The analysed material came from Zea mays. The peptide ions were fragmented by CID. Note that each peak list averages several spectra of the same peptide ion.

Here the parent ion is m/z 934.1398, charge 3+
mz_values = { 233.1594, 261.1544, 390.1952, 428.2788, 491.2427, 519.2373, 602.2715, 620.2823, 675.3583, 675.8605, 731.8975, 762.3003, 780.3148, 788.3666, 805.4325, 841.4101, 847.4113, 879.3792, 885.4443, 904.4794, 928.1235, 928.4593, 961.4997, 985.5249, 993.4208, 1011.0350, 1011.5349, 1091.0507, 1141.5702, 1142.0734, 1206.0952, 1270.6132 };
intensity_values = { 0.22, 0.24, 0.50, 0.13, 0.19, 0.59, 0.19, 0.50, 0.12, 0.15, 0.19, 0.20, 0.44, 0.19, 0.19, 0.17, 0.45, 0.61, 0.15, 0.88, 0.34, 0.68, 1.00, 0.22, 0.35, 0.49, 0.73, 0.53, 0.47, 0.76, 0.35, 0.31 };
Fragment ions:
* 428.2788 = y4
* 985.5249 = y9
* 675.3583 = y12^2+
* 731.8975 = y13^2+
* 805.4325 = y14^2+
* 904.4794 = y16^2+
* 961.4997 = y17^2+
* 1011.0350 = y18^2+
* 1091.0507 = y19^2+
* 1141.5702 = y20^2+
* 1206.0952 = y21^2+
* 1270.6132 = y22^2+
* 847.4113 = y22^3+
* 261.1544 = b2
* 390.1952 = b3
* 519.2373 = b4
* 620.2823 = b5
* 780.3148 = b6
* 879.3792 = b7
* 993.4208 = b8
* 602.2715 = b5-H2O
* 762.3003 = b6-H2O
* 233.1594 = a2
* 491.2427 = a4
* 928.1235 = precursor-H2O^3+
* 928.4593 = precursor-NH3^3+
* 675.8605 = y12^2+ isotope
* 1011.5349 = y18^2+ isotope
* 1142.0734 = y20^2+ isotope
First choice: FLEETC(cam)VNPTFIINHPEIMSPLAK
Estimated probability: 99%
Modifications: carbamidomethylation on C6
Order not shown by the fragments: F1-L2, P9-T10, I13-H15, P16-S20, P21-K24